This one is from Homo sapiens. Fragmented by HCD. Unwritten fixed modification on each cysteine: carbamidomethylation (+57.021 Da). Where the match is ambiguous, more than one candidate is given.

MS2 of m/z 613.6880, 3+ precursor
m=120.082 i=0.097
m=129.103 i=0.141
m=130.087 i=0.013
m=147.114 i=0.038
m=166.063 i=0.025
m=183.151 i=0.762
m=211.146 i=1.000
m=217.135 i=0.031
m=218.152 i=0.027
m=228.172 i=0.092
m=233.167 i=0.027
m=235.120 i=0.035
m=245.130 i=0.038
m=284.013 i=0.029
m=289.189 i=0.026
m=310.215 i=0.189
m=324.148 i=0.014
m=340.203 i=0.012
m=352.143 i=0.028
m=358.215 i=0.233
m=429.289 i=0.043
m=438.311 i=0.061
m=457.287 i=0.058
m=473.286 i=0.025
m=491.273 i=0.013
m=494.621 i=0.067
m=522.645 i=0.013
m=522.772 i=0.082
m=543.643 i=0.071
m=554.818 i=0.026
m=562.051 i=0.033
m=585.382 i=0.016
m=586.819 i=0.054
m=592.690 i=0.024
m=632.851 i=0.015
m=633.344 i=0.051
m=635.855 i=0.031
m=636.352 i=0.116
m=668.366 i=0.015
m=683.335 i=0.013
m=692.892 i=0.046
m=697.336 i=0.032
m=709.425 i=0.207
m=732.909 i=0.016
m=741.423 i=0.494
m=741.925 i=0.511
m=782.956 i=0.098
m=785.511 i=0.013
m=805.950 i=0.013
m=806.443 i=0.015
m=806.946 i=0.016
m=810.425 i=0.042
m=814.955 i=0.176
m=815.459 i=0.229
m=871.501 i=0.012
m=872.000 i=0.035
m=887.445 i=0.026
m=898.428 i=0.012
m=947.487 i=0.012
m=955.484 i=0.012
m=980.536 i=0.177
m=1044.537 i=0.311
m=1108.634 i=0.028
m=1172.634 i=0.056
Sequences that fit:
* PLFPLVKPHINFM(ox)AAK (prob. 99%)
Mods: oxidation on M13
Formula: C89H139N21O19S
Precursor mass error: +7.9 ppm
Matched intensity: 92%
Backbone bonds with an ion: 13 of 15
Protein match: Insulin-degrading enzyme (IDE, P14735)
Taxon: Homo sapiens
Measured neutral mass: 1838.042 Da
Order not fixed by the main ion series: N11-M13
Ion assignments: [(211.15, "b2"), (183.15, "a2"), (741.93, "y13(2+) 13C"), (741.42, "y13(2+)"), (1044.54, "y9"), (358.22, "b3"), (815.46, "y14(2+) 13C"), (709.43, "y13-CH4SO(2+)"), (310.22, "int(PLV)"), (980.54, "y9-CH4SO"), (814.96, "y14(2+)"), (129.10, "y1-H2O"), (636.35, "y11(2+)"), (782.96, "y14-CH4SO(2+)"), (120.08, "imm. F"), (228.17, "int(VK)"), (522.77, "y9(2+)"), (543.64, "y14(3+)"), (494.62, "y13(3+)"), (438.31, "int(PLVK)"), (457.29, "int(FPLV)"), (1172.63, "y10"), (586.82, "y10(2+)"), (633.34, "y6-CH4SO"), (692.89, "y12(2+)"), (810.43, "y7"), (245.13, "int(FP)"), (147.11, "y1"), (235.12, "int(PH)"), (697.34, "y6"), (217.14, "int(FP-CO)"), (1108.63, "y10-CH4SO"), (218.15, "y2"), (554.82, "y10-CH4SO(2+)"), (289.19, "y3"), (806.95, "y14-NH3(2+) 13C"), (732.91, "y13-NH3(2+)"), (806.44, "y14-NH3(2+)"), (130.09, "y1-NH3"), (947.49, "y8"), (871.50, "y15(2+)"), (340.20, "b3-H2O")]